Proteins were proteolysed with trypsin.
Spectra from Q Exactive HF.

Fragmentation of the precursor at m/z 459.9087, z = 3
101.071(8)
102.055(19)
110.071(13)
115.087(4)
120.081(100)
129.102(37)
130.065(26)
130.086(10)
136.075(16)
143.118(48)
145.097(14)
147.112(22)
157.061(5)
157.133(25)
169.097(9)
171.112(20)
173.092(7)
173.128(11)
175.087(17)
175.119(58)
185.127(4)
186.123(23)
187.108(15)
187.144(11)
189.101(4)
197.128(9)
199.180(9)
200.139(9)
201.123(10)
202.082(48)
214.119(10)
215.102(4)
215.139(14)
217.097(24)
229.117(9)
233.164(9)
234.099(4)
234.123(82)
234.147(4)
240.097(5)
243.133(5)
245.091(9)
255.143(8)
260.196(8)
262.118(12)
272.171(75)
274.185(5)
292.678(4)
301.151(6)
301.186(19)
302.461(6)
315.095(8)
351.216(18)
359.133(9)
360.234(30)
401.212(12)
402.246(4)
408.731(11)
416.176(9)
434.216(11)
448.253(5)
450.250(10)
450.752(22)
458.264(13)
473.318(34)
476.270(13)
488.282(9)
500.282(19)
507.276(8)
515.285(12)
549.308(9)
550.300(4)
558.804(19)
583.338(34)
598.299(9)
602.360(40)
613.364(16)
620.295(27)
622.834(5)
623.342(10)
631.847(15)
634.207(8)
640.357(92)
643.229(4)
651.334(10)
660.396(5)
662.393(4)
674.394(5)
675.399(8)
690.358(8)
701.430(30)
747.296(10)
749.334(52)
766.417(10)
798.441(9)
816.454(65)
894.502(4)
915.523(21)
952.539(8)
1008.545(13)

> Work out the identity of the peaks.
102.055: Imm-E | 120.081: Imm-F | 175.119: y1+ | 234.123: a2+ | 245.091: b2-NH3+ | 262.118: b2+ | 292.678: y5-H2O++ | 301.151: internal SNV | 351.216: y6++ | 360.234: y3+ | 408.731: y7++ | 416.176: internal SNVD | 458.264: y8++ | 473.318: y4+ | 515.285: y9++ | 558.804: y10++ | 602.360: y5+ | 701.430: y6+ | 798.441: y7-H2O+ | 816.454: y7+ | 915.523: y8+

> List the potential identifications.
{"NFSNVDVELGKR": 0.99}
Likely interfering peptide: VNGRPLELVEPR [z=3] - 214.119: b2+ | 272.171: y2+ | 401.212: y3+ | 500.282: y4+ | 613.364: y5+ | 766.417: b7+ | 952.539: y8+